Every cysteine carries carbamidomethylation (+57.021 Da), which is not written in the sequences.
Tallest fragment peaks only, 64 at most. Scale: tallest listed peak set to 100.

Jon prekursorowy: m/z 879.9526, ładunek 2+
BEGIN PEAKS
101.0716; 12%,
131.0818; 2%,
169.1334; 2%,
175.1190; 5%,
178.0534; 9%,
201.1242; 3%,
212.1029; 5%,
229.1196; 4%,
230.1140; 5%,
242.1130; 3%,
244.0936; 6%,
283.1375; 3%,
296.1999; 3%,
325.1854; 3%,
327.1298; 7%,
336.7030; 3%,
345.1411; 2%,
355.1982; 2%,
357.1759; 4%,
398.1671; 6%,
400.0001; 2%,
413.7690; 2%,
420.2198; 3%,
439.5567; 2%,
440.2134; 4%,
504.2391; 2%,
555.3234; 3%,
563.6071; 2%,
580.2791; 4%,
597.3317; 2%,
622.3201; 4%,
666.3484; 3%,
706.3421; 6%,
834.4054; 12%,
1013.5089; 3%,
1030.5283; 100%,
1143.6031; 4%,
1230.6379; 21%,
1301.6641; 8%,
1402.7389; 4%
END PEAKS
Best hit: LDQTASLPVGAGASASGTR - 99%
Mods: none; Calculated monoisotopic mass: 1757.8908 Da; Matched intensity: 79%; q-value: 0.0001; Species: Cupriavidus necator; Measured neutral mass: 1757.891 Da
What each peak is:
m/z 101.0716: immonium Q
m/z 175.1190: y1
m/z 201.1242: a2
m/z 212.1029: int QT-H2O
m/z 229.1196: b2
m/z 230.1140: int QT
m/z 244.0936: int DQ
m/z 325.1854: int PVGA
m/z 327.1298: int DQT-H2O
m/z 345.1411: int DQT
m/z 357.1759: b3
m/z 420.2198: y4
m/z 440.2134: b4-H2O
m/z 706.3421: y8
m/z 834.4054: y10
m/z 1013.5089: y12-NH3
m/z 1030.5283: y12
m/z 1143.6031: y13
m/z 1230.6379: y14
m/z 1301.6641: y15
m/z 1402.7389: y16

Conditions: The biological material was derived from Cupriavidus necator H16. Promoter pull-down assays with crude protein extracts of a Ralstonia eutropha (Cupriavidus necator) H16-derived PHA copolymer-producing strain were used to find putative transcriptional regulators of the phasin gene phaP1 and the depolymerase genes phaZ3 and phaZ5. Extracts came from the growth phase (24 h, basal PHA) and the PHA-accumulation phase (72 h) on canola oil. Digestion: trypsin. Instrument | Q Exactive HF. Fragments with a clear isotope pattern were recalculated as singly charged ions.